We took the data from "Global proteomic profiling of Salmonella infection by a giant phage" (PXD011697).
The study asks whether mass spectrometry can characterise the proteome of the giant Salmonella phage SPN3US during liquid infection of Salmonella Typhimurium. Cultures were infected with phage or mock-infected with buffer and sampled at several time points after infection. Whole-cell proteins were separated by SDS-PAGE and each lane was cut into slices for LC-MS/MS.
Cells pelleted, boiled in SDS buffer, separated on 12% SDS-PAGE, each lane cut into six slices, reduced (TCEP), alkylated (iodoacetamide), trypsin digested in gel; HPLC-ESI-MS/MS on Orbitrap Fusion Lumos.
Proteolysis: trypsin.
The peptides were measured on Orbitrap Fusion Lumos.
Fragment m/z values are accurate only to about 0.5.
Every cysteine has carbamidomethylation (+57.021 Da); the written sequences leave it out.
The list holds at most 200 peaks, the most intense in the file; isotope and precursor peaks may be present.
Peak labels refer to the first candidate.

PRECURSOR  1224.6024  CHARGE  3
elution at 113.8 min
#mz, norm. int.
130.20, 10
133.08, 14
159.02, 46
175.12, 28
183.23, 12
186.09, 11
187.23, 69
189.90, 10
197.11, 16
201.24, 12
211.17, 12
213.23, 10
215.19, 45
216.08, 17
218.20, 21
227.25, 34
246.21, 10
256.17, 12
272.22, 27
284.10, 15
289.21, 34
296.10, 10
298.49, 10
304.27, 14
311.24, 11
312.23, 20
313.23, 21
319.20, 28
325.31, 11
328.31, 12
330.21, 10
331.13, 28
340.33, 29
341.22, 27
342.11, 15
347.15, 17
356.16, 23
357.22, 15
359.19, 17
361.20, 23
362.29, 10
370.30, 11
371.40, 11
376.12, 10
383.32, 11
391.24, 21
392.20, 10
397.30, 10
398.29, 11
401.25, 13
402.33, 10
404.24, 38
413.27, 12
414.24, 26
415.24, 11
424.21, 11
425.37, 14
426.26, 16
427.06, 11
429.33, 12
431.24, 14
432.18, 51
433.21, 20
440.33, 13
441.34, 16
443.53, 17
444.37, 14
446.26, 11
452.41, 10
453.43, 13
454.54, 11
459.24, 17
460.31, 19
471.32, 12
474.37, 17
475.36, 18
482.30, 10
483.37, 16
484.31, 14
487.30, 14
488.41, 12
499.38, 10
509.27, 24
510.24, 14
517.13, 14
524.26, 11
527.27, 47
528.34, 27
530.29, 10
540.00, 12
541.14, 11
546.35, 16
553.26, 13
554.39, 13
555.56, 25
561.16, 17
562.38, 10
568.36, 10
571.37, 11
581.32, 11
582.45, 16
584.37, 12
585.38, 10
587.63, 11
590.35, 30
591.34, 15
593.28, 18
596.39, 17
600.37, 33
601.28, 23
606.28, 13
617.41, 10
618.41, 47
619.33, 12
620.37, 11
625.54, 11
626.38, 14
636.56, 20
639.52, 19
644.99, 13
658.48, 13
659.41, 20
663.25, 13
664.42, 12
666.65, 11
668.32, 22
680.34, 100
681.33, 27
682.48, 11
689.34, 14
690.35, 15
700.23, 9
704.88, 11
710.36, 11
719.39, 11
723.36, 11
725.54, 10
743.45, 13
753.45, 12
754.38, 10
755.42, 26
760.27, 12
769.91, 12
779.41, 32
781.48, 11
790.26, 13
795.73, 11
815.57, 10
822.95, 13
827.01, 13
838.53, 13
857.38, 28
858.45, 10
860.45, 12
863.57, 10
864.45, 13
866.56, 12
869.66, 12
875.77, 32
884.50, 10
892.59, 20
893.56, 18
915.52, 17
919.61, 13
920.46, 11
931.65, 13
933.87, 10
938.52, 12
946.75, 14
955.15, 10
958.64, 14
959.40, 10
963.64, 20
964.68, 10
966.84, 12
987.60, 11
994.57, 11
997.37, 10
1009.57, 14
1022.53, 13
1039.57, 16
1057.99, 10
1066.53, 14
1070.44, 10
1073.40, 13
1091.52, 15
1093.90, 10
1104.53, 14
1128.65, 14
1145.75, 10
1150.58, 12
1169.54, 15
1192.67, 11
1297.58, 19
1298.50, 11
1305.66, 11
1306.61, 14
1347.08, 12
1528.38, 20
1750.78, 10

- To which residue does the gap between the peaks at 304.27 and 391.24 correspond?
  Observed difference: 86.97. Matching residue: serine (S). Residue mass: 87.03.

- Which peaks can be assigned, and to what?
  y1 175.12
y2 304.27
y3 391.24
y5 593.28
y6 680.34
y7 779.41
y9 1039.57
y11 1297.58
y15^2 875.77
b2 215.19
b3 272.22
b4 432.18
b5 618.41
y9-NH3 1022.53
b2-H2O 197.11
b4-H2O 414.24
b5-H2O 600.37
a2 187.23
a4 404.24
y20^2 or y10-H2O 1150.58
W immonium 159.02
b4 isotope 433.21
b5 isotope 619.33
y6 isotope 681.33
y11 isotope 1298.50

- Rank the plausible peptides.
  TLGCWPLTGAVESHAQTLPEIIEEM(ox)LVSTTSER [0.99]

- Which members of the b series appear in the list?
  b2, b3, b4 and b5.

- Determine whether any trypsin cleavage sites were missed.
  Count: 0.

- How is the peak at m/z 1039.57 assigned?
  Ion y9 is the peak at m/z 1039.57: the last 9 residues (MLVSTTSER), charge 1+.